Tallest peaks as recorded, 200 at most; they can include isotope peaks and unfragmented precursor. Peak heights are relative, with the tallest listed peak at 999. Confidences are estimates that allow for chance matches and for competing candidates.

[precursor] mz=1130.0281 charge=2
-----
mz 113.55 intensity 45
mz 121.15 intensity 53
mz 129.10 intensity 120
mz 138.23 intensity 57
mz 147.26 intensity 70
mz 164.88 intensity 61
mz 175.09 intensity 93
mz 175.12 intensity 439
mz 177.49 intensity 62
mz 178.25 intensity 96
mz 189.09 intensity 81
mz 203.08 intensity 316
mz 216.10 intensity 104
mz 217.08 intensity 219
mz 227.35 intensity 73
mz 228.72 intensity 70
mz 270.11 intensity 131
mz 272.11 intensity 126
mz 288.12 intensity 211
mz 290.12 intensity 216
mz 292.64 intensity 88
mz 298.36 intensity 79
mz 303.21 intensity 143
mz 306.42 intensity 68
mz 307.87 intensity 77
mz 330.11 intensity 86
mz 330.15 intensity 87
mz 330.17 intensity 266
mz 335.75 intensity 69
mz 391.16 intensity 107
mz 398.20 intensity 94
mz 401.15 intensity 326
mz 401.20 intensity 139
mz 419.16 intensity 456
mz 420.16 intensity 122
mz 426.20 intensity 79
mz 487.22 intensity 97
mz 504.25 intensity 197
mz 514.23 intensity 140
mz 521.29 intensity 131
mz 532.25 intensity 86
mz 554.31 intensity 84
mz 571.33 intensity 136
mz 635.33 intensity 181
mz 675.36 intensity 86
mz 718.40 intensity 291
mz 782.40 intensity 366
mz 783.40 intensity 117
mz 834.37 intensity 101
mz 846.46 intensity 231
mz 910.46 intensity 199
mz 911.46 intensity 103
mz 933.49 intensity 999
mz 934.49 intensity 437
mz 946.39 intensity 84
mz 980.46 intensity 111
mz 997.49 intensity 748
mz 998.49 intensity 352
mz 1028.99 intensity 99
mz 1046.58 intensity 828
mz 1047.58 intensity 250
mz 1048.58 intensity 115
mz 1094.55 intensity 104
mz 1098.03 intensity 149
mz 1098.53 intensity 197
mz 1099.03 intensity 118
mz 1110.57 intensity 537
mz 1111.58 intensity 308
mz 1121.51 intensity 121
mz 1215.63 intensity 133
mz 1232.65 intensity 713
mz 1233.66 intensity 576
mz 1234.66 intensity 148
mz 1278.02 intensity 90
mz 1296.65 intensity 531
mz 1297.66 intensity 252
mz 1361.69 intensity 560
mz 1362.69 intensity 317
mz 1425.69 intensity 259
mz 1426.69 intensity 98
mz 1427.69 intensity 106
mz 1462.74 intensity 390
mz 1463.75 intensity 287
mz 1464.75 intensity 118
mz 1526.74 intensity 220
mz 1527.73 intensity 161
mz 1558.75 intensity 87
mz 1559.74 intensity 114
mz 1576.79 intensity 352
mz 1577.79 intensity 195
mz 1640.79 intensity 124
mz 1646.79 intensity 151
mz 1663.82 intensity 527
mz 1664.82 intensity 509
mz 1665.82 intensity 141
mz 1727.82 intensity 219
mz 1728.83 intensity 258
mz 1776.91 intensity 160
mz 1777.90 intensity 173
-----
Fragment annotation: 175.12 = y1 +R; 303.21 = y2 +K; 521.29 = y4 +AM[+15.9949]; 635.33 = y5 +N; 782.40 = y6 +F; 910.46 = y7 +Q; 997.49 = y8 +S; 1110.57 = y9 +L; 1296.65 = y10 +W; 1425.69 = y11 +E; 1526.74 = y12 +T; 1640.79 = y13 +N; 1727.82 = y14 +S; 1028.99 = y17++ +SEL; 203.08 = b2 +MA; 290.12 = b3 +S; 419.16 = b4 +E; 532.25 = b5 +L; 834.37 = b8 +SNT; 571.33 = y5-CH4SO; 718.40 = y6-CH4SO; 846.46 = y7-CH4SO; 933.49 = y8-CH4SO; 980.46 = y8-NH3; 1046.58 = y9-CH4SO; 1232.65 = y10-CH4SO; 1361.69 = y11-CH4SO; 1462.74 = y12-CH4SO; 1576.79 = y13-CH4SO; 1663.82 = y14-CH4SO; 1776.91 = y15-CH4SO; 272.11 = b3-H2O; 401.15 = b4-H2O; 514.23 = b5-H2O; 946.39 = b9-NH3; 175.09 = a2; 391.16 = a4; 504.25 = a5; 1098.03 = prec-CH4SO++; 1121.51 = prec-NH3++; 189.09 = int. SE-CO; 216.10 = int. NT; 217.08 = int. SE; 270.11 = int. ASE-H2O; 288.12 = int. ASE; 330.17 = int. SEL; 401.20 = int. ASEL; 420.16 = b4 13C; 783.40 = y6 13C; 911.46 = y7 13C; 934.49 = y8-CH4SO 13C; 998.49 = y8 13C; 1047.58 = y9-CH4SO 13C; 1048.58 = y9-CH4SO 13C2; 1098.53 = prec-CH4SO++ 13C; 1099.03 = prec-CH4SO++ 13C2; 1111.58 = y9 13C; 1233.66 = y10-CH4SO 13C; 1234.66 = y10-CH4SO 13C2; 1297.66 = y10 13C; 1362.69 = y11-CH4SO 13C; 1426.69 = y11 13C; 1427.69 = y11 13C2; 1463.75 = y12-CH4SO 13C; 1464.75 = y12-CH4SO 13C2; 1527.73 = y12 13C; 1577.79 = y13-CH4SO 13C; 1664.82 = y14-CH4SO 13C; 1665.82 = y14-CH4SO 13C2; 1728.83 = y14 13C; 1777.90 = y15-CH4SO 13C
Call: MASELSNTEWLSQFNAM[+15.9949]KR 0.99
Elemental formula: C96H151N27O32S2 | Share of listed intensity explained: 89% | Backbone bonds with an ion: 16 of 18 | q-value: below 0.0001

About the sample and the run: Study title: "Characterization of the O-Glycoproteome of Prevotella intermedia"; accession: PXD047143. Source organism: Prevotella intermedia ATCC 25611 = DSM 20706. The protease used was trypsin. Instrument used: Orbitrap Fusion Lumos.